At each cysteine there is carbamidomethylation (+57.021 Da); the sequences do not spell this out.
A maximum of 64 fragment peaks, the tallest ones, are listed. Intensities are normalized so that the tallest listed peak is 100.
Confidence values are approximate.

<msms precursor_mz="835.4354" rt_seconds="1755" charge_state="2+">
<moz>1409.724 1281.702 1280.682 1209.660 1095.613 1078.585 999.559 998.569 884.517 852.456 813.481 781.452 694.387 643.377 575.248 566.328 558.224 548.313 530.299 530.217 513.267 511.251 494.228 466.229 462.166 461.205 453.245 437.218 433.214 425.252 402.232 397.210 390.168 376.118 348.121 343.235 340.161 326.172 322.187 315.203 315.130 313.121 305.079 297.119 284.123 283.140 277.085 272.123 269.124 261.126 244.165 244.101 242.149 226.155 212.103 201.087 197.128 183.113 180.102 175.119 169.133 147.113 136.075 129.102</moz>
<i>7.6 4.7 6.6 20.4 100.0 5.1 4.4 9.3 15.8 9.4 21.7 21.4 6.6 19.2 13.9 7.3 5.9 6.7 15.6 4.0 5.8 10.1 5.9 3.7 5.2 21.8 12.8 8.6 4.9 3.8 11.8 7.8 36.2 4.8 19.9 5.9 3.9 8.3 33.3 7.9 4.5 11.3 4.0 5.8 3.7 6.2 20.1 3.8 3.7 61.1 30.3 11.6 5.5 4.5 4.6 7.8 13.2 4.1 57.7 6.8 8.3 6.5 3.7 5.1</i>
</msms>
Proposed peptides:
1. LM[+15.9949]EANPNAGIIQSAPK, probability 99%
PTMs: oxidation on M2 | Elemental formula: C71H120N20O24S | Calculated monoisotopic mass: 1668.8505 Da | Precursor error: +3.4 ppm | Observed mass: 1668.856 Da | Order not fixed by the main ion series: L1-M2, G9-I10
Fragment matches: [(129.102, "y1-H2O"), (147.113, "y1"), (197.128, "b2-CH4SO"), (201.087, "int EA"), (212.103, "int NP"), (226.155, "y2-H2O"), (242.149, "int IQ"), (244.165, "y2"), (261.126, "b2"), (277.085, "int M[+15.9949]E"), (283.140, "int ANP"), (297.119, "int EAN-H2O"), (315.130, "int EAN"), (315.203, "y3"), (326.172, "b3-CH4SO"), (340.161, "int PNAG"), (348.121, "int M[+15.9949]EA"), (390.168, "b3"), (397.210, "b4-CH4SO"), (402.232, "y4"), (433.214, "a4"), (453.245, "int PNAGI"), (461.205, "b4"), (462.166, "int M[+15.9949]EAN"), (511.251, "b5-CH4SO"), (513.267, "y5-NH3"), (530.299, "y5"), (548.313, "y11(2+)"), (558.224, "b5-NH3"), (566.328, "int PNAGII"), (575.248, "b5"), (643.377, "y6"), (813.481, "y8"), (884.517, "y9"), (998.569, "y10"), (1078.585, "y11-NH3"), (1095.613, "y11"), (1209.660, "y12"), (1280.682, "y13"), (1409.724, "y14")]

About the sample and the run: Protease used: trypsin. MS instrument: Q Exactive | fragmentation: HCD.